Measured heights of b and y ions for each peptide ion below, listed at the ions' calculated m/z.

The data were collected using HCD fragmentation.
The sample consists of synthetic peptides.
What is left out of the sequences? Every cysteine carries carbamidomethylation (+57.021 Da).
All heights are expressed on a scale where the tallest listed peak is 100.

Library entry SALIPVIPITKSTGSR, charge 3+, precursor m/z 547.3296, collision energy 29
159.076 11 b2
272.160 57 b3
385.245 7 b4
473.769 37 y9++
507.252 3 y5
530.311 22 y10++
579.846 3 y11++
628.372 100 y12++
635.347 2 y6
684.914 7 y13++
736.395 5 y7
849.479 2 y8
946.532 66 y9
1059.616 5 y10

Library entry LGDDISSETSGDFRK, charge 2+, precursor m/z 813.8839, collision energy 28
147.113 2 y1
171.113 6 b2
286.140 12 b3
303.214 4 y2
401.167 69 b4
450.282 37 y3
514.251 14 b5
557.262 6 y10++
565.309 2 y4
601.283 6 b6
613.804 18 y11++
622.331 12 y5
671.318 20 y12++
709.363 20 y6
728.831 16 y13++
740.831 4 b14++
757.342 24 y14++
810.410 31 y7
817.357 2 b8
939.453 18 y8
1026.485 39 y9
1113.517 100 y10
1177.485 4 b12
1226.601 12 y11
1341.628 4 y12
1513.677 2 y14

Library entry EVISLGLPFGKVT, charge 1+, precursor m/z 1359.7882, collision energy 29
229.118 3 b2
342.202 2 b3
347.229 3 y3
404.250 5 y4
429.234 3 b4
542.318 1 b5
599.340 20 b6
648.372 100 y6
712.424 8 b7
761.456 9 y7
809.477 2 b8
818.477 16 y8
931.561 6 y9
956.545 1 b9
1013.567 2 b10
1018.593 11 y10
1131.677 4 y11
1141.662 4 b11
1240.730 30 b12

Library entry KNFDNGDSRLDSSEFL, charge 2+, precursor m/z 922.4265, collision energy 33
132.102 25 y1
243.145 47 b2
279.170 75 y2
390.214 33 b3
505.241 63 b4
631.792 35 b11++
675.308 10 b12++
718.824 18 b13++
783.345 73 b14++
791.332 40 b7
856.879 38 b15++
1034.465 10 b9
1053.521 100 y9
1225.570 20 y11
1262.576 8 b11
1339.612 53 y12
1454.639 20 y13
1601.708 10 y14

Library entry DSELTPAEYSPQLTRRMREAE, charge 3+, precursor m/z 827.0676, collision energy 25
332.109 23 b3
445.193 14 b4
546.241 14 b5
818.915 9 y13++
918.955 5 y15++
967.481 100 y16++
1018.005 32 y17++
1074.547 9 y18++

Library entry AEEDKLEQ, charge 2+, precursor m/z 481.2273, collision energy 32
147.076 100 y1
201.087 82 b2
276.119 20 y2
632.325 29 y5
761.368 62 y6

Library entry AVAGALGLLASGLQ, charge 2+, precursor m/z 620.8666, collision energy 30
147.076 100 y1
171.113 15 b2
242.150 5 b3
260.160 15 y2
299.171 6 b4
317.182 6 y3
370.208 12 b5
404.214 14 y4
475.251 11 y5
483.293 14 b6
540.314 10 b7
588.335 11 y6
653.398 17 b8
701.419 1 y7
758.441 2 y8
766.482 10 b9
837.519 6 b10
871.525 2 y9
924.551 2 b11
981.573 4 b12

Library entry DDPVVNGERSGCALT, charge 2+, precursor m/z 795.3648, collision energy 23
120.066 2 y1
231.061 3 b2
233.150 13 y2
304.187 2 y3
328.114 22 b3
427.182 49 b4
447.211 2 y8++
464.217 2 y4
521.239 1 y5
526.251 44 b5
563.760 2 b11++
582.277 2 y11++
608.271 3 y6
640.294 11 b6
643.775 14 b12++
679.294 68 b13++
680.338 100 y13++
697.315 3 b7
735.836 66 b14++
737.851 3 y14++
764.372 10 y7
826.358 4 b8
893.415 5 y8
950.436 23 y9
982.459 9 b9
1064.479 53 y10
1069.491 4 b10
1126.512 4 b11
1163.547 26 y11
1262.616 2 y12
1286.543 5 b12
1357.580 12 b13

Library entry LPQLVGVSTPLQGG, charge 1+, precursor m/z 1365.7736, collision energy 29
211.144 5 b2
261.119 14 y3
339.203 74 b3
374.203 2 y4
452.287 40 b4
471.256 98 y5
551.355 62 b5
572.304 27 y6
608.377 48 b6
659.336 9 y7
707.445 100 b7
758.404 4 y8
794.477 25 b8
815.426 27 y9
895.525 36 b9
914.494 11 y10
992.578 2 b10
1027.578 5 y11
1105.662 13 b11
1155.637 4 y12
1233.720 18 b12
1252.690 10 y13
1290.742 5 b13

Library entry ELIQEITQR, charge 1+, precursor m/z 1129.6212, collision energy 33
175.119 100 y1
243.134 51 b2
303.178 19 y2
356.218 32 b3
404.225 31 y3
484.277 52 b4
517.309 77 y4
613.319 100 b5
646.352 16 y5
726.403 20 b6
774.410 10 y6
827.451 9 b7
1000.579 49 y8

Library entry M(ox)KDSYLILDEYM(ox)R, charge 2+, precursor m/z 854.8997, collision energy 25
175.119 10 y1
276.138 50 b2
391.165 30 b3
478.197 20 b4
485.218 20 y3
614.260 40 y4
641.260 30 b5
729.287 60 y5
754.344 40 b6
842.371 100 y6
867.428 50 b7
955.455 70 y7
980.512 20 b8
1068.539 60 y8
1095.539 20 b9
1231.603 20 y9
1318.635 30 y10
1433.662 50 y11

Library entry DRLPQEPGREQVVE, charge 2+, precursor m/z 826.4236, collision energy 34
148.060 17 y1
247.129 11 y2
272.135 22 b2
385.219 17 b3
525.278 6 b9++
589.799 17 b10++
610.331 11 b5
634.318 6 y11++
653.829 11 b11++
703.363 11 b12++
739.373 56 b6
752.897 17 b13++
768.910 100 y13++
913.474 50 y8
1042.516 6 y9
1267.628 28 y11
1380.712 6 y12

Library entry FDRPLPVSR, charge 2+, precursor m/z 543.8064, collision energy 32
175.119 45 y1
262.151 3 y2
263.103 5 b2
334.708 3 y6++
363.700 5 b6++
412.759 100 y7++
419.204 26 b3
458.272 20 y4
470.272 3 y8++
571.356 4 y5
629.341 20 b5
668.409 78 y6
825.462 13 b7
912.494 13 b8